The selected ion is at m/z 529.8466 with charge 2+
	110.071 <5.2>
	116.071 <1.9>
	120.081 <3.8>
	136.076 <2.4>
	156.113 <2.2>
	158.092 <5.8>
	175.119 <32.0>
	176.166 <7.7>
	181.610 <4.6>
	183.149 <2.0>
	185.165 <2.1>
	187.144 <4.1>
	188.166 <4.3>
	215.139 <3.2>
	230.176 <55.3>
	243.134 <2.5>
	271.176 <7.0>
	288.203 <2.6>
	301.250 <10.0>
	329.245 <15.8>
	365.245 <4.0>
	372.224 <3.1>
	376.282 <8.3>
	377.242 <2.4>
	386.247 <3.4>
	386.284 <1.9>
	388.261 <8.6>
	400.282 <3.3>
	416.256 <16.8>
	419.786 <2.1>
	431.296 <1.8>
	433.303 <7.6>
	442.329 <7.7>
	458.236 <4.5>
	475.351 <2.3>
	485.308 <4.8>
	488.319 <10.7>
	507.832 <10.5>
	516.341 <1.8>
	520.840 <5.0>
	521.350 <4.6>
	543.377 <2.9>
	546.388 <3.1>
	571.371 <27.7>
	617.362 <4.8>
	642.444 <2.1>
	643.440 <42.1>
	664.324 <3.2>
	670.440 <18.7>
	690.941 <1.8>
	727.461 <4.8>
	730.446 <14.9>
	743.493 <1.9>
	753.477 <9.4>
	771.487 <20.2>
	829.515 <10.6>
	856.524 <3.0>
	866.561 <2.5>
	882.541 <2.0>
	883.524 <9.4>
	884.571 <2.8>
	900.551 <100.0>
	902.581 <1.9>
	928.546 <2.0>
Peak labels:
175.119  y1 +R
288.203  y2 +L
488.319  y4 +VT
617.362  y5 +E
730.446  y6 +L
329.245  b1 +[TMT6plex]-V
442.329  b2 +L
571.371  b3 +E
670.440  b4 +V
771.487  b5 +T
884.571  b6 +L
158.092  y1-NH3
271.176  y2-NH3
372.224  y3-NH3
753.477  b5-H2O
866.561  b6-H2O
301.250  a1
543.377  a3
642.444  a4
743.493  a5
520.840  precursor-H2O^2+
Candidate: [TMT6plex]-VLEVTLR - confident
Chemical formula: C45[13C]4H88N11[15N]O13
Mass error: +8.3 ppm
Intensity explained: 36%
Cleavages seen: 6 of 6

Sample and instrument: The sample originates from Escherichia coli. Recorded for this sample: strain: DH5-alpha; material: cell lysate digest; medium: LB broth. The proteins were cleaved with trypsin. Fragmentation by HCD; spectra measured on Orbitrap Fusion.